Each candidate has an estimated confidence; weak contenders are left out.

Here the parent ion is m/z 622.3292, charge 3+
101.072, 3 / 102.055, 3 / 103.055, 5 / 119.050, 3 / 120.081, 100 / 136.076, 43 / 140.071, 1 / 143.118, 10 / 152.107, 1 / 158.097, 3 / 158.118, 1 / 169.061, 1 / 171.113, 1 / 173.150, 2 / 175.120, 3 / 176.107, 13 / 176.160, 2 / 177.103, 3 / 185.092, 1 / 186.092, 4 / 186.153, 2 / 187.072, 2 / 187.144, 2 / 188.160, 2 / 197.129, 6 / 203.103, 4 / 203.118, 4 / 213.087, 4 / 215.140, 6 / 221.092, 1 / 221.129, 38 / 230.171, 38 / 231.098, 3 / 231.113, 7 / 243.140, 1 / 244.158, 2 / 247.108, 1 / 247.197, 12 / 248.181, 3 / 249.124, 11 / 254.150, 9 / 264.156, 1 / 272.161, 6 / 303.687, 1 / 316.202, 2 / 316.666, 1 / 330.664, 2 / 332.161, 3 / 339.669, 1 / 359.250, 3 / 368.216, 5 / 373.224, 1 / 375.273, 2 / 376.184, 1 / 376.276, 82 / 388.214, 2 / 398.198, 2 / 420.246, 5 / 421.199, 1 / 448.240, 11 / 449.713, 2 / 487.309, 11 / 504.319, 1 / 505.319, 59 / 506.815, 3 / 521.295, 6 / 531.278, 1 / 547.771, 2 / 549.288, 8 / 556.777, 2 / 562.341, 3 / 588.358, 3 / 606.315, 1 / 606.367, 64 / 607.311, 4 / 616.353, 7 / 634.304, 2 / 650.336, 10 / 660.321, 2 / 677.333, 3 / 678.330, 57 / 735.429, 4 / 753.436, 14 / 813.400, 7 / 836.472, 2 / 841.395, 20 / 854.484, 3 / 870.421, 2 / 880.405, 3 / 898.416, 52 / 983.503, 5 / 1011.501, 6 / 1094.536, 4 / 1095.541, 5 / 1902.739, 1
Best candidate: [+229.1629]-W[+31.9898]TEYGLTFTEK[+229.1629]
Conf.: strong
Modifications: a TMT 6/10/11-plex tag on the N-terminus, dioxidation on W1 and a TMT 6/10/11-plex tag on K11; Molecular formula: C81[13C]8H131N15[15N]2O26; Intensity explained: 86%; Bonds covered: 10 of 10; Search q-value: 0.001; Protein: Non-selective voltage-gated ion channel VDAC1 (Vdac1, Q60932); Residues: 77-87; Taxon: Mus musculus; Measured neutral mass: 1863.966 Da; Order not fixed by the main ion series: none
Fragment ions: 102.055 = imm. E, 120.081 = imm. F, 136.076 = imm. Y, 143.118 = GL-28 internal, 171.113 = GL internal, 187.144 = LT-28 internal, 197.129 = LT-18 internal, 203.103 = TE-28 internal, 213.087 = TE-18 internal, 215.140 = LT internal, 221.092 = YG internal, 221.129 = TF-28 internal, 230.171 = intact tag, 231.098 = TE internal, 231.113 = TF-18 internal, 244.158 = y(2)-18^2+, 249.124 = TF internal, 254.150 = GLT-18 internal, 272.161 = GLT internal, 303.687 = y(3)^2+, 359.250 = y(1)-17, 368.216 = y(4)-18^2+, 376.276 = y(1), 420.246 = a(1), 448.240 = b(1), 487.309 = y(2)-18, 505.319 = y(2), 521.295 = a(2), 531.278 = b(2)-18, 549.288 = b(2), 588.358 = y(3)-18, 606.367 = y(3), 650.336 = a(3), 660.321 = b(3)-18, 678.330 = b(3), 735.429 = y(4)-18, 753.436 = y(4), 813.400 = a(4), 836.472 = y(5)-18, 841.395 = b(4), 854.484 = y(5), 870.421 = a(5), 880.405 = b(5)-18, 898.416 = b(5), 983.503 = a(6), 1011.501 = b(6), 1094.536 = b(7)-18, 1095.541 = b(7)-18 isotope

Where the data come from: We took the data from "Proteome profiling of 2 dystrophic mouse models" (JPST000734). The sample under study is from Mus musculus. enzyme=trypsin. Acquisition: HCD on Q Exactive.